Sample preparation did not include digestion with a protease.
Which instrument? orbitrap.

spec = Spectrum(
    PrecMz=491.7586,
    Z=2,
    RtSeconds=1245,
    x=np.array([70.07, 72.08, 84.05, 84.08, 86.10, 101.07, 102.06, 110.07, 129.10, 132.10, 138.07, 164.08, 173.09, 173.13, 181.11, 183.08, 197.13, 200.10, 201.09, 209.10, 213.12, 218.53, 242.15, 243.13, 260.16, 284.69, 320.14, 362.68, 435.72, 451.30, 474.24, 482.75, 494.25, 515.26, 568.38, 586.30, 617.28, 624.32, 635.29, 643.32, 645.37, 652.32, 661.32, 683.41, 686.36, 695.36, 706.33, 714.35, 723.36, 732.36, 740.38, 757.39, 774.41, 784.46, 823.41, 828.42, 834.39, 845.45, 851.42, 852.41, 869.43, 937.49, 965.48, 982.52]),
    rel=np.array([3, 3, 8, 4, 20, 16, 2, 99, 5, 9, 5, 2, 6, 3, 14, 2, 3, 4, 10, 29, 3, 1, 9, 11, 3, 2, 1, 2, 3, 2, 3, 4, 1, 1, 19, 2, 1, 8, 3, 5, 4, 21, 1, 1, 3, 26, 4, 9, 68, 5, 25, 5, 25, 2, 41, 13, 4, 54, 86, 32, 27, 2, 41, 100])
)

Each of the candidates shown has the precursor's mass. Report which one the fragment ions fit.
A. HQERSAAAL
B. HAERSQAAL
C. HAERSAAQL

HAERSAAQL, listed as C. Tally of matched b and y ions: 3 for A, 7 for B and 10 for C.

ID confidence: 99%
Interpreted peaks: 84.05 Imm-E-H2O | 86.10 Imm-L/I | 101.07 Imm-Q | 102.06 Imm-E | 110.07 Imm-H | 132.10 y1 | 173.09 int AE-CO | 181.11 a2 | 183.08 int AE-H2O | 200.10 int AQ | 201.09 int AE | 209.10 b2 | 242.15 y2-H2O | 243.13 y2-NH3 | 260.16 y2 | 320.14 b3-H2O | 482.75 precursor-H2O++ | 494.25 b4 | 624.32 a6 | 635.29 b6-NH3 | 645.37 y6 | 652.32 b6 | 695.36 a7 | 706.33 b7-NH3 | 723.36 b7 | 757.39 y7-NH3 | 774.41 y7 | 828.42 y8-NH3 | 834.39 b8-NH3 | 845.45 y8 | 851.42 b8